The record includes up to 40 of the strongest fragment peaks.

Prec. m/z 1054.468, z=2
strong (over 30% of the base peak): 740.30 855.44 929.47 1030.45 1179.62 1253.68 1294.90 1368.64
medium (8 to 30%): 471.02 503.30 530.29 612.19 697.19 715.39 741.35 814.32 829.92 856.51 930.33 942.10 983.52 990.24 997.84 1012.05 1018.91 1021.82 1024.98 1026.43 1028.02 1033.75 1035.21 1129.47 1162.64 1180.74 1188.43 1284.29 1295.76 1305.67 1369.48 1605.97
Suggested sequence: YFC[Carbamidomethyl]DEVDPQVDPLGPDNK
P(correct): 0.90
Mods: carbamidomethylation on C3
Molecular formula: C92H134N22O33S
Bond coverage: 8 of 17
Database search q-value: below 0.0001
Measured neutral mass: 2106.921 Da
Ion assignments: 530.29 is y5 | 740.30 is y7 +PL | 855.44 is y8 +D | 1179.62 is y11 +PQV | 1294.90 is y12 +D | 471.02 is b3 +YFC[Carbamidomethyl] | 715.39 is b5 +DE | 814.32 is b6 +V | 929.47 is b7 +D | 1026.43 is b8 +P | 1253.68 is b10 +QV | 1368.64 is b11 +D | 1162.64 is y11-NH3 | 697.19 is b5-H2O | 741.35 is y7 iso1 | 856.51 is y8 iso1 | 930.33 is b7 iso1 | 1180.74 is y11 iso1 | 1295.76 is y12 iso1 | 1369.48 is b11 iso1

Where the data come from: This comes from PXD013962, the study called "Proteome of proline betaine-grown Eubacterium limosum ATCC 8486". Derived from Eubacterium limosum. Sample conditions: strain: ATCC 8486; material: cells; medium: defined medium with 50 mM proline betaine; treatment: growth substrate proline betaine. The proteins were cleaved with trypsin. The spectra were recorded on Orbitrap Fusion. Fragment masses are of low resolution, good to about 0.5 m/z.